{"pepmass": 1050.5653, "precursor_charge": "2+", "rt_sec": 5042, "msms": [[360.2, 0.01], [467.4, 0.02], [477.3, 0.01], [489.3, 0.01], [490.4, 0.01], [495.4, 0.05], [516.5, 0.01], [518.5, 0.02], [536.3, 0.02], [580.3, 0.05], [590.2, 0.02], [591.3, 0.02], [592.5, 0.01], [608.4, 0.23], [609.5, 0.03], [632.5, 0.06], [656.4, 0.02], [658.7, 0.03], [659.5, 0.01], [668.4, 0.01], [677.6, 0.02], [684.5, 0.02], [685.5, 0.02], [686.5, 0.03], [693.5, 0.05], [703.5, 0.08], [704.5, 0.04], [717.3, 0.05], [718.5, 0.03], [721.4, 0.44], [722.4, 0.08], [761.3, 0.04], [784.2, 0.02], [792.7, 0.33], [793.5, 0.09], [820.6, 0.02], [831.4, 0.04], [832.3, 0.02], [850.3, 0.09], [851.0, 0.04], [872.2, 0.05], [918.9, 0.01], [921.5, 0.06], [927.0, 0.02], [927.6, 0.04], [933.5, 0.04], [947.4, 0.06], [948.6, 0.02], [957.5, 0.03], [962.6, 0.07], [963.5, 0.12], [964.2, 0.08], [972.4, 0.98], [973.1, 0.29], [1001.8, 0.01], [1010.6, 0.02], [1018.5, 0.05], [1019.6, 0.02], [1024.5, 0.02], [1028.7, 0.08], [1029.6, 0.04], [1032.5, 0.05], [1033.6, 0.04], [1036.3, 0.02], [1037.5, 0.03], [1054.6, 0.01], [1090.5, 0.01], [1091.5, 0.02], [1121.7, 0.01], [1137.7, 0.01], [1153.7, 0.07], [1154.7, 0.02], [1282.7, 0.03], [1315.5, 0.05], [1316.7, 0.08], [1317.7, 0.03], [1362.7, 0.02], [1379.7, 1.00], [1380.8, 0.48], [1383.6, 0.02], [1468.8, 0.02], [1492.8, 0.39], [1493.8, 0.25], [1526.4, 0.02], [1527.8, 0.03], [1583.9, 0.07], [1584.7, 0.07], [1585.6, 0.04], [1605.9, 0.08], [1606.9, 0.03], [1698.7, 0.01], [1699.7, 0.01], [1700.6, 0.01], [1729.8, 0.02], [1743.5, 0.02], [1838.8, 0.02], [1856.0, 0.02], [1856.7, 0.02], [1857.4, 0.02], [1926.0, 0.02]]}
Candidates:
* TQQHILPEVPPVENFPVR	firm
Modified residues: none; Molecular formula: C96H150N26O27; Theoretical neutral mass: 2099.1164 Da; Precursor mass error: -0.2 ppm; Cleavages seen: 11 of 17; Order not fixed by the main ion series: T1-Q3, V9-P10, P11-V12, N14-F15, P16-V17
Marked peaks:
  1379.7 y12+
  1380.8 y12+ iso1
  721.4 b6+
  1492.8 y13+
  1493.8 y13+ iso1
  608.4 b5+
  963.5 b17++
  1028.7 b9-H2O+
  722.4 b6+ iso1
  1605.9 y14+
  703.5 b6-H2O+
  1153.7 y10+
  947.4 b8+
  632.5 y5+
  693.5 a6+
  872.2 y15++
  580.3 a5+
  495.4 b4+
  1018.5 a9+
  761.3 y6+
  1606.9 y14+ iso1
  1037.5 y9-NH3+
  609.5 b5+ iso1
  1282.7 y11+
  957.5 y8+
  591.3 b5-NH3+
  1729.8 b15+
  590.2 b5-H2O+
  948.6 b8+ iso1
  1154.7 y10+ iso1
  1926.0 b17+
  1468.8 b13+
  477.3 b4-H2O+

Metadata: Sample source (organism): Saccharomyces cerevisiae. Sample details: material: mother cells; treatment: alpha-factor synchronization; time: one cell cycle after G1 release; fraction: fraction 9. Cleavage enzyme: trypsin. These spectra were measured on LTQ Orbitrap. Fragment masses are of low resolution, good to about 0.5 m/z.